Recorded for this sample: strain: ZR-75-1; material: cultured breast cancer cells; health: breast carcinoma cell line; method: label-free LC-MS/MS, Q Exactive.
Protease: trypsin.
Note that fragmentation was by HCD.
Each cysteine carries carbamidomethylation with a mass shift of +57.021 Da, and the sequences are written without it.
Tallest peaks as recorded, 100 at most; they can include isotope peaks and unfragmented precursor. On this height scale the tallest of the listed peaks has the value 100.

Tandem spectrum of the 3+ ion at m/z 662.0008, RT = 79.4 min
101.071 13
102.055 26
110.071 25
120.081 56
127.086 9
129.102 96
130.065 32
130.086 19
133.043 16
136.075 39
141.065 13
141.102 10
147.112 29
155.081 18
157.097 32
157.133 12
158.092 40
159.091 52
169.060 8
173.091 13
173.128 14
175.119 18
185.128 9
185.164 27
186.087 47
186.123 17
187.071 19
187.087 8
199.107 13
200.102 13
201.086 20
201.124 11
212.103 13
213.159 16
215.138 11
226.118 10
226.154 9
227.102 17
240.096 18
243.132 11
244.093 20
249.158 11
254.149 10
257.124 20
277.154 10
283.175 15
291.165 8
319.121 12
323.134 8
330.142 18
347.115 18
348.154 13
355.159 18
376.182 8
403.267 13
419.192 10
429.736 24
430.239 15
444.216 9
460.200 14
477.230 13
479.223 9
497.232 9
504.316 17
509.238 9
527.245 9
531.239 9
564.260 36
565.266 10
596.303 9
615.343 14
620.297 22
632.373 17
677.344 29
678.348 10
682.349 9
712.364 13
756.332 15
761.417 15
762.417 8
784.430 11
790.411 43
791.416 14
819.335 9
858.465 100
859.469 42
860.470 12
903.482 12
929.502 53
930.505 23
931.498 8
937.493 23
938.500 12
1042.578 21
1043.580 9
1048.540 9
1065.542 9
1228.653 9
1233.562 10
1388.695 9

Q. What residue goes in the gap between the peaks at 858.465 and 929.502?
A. gap=71.037; residue=alanine (A); residue mass=71.037

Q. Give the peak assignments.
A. 147.11 y1, 403.27 y4, 504.32 y5, 632.37 y6, 761.42 y7, 858.47 y8, 429.74 y8²⁺, 929.50 y9, 1042.58 y10, 1228.65 y11, 1388.70 y12, 157.10 b2, 497.23 b6, 596.30 b7, 756.33 b8, 130.09 y1-NH3, 615.34 y6-NH3, 479.22 b6-H2O, 129.10 a2, 212.10 int. GPG, 244.09 int. GEG, 254.15 int. PGV, 355.16 int. PEQ, 460.20 int. CWL, 527.25 int. PEQTA, 531.24 int. CWLA, 101.07 imm Q, 102.06 imm E, 133.04 imm C(cam), 159.09 imm W, 430.24 y8²⁺ isotope, 762.42 y7 isotope, 859.47 y8 isotope, 860.47 y8 2nd isotope, 930.51 y9 isotope, 1043.58 y10 isotope

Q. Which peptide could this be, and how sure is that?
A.
1. VGEGPGVCWLAPEQTAGKK: 99%

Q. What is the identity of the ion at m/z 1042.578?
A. The peak at m/z 1042.578 comes from y10, that is, the last 10 residues (LAPEQTAGKK), charge 1+.

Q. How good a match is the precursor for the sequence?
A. Compared with the calculated m/z (662.0034), the error amounts to -3.9 ppm.

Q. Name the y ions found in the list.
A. y1, y4, y5, y6, y7, y8, y9, y10, y11 and y12.

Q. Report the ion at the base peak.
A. m/z 858.465 is identified as y8, representing the last 8 residues (PEQTAGKK), charge 1+.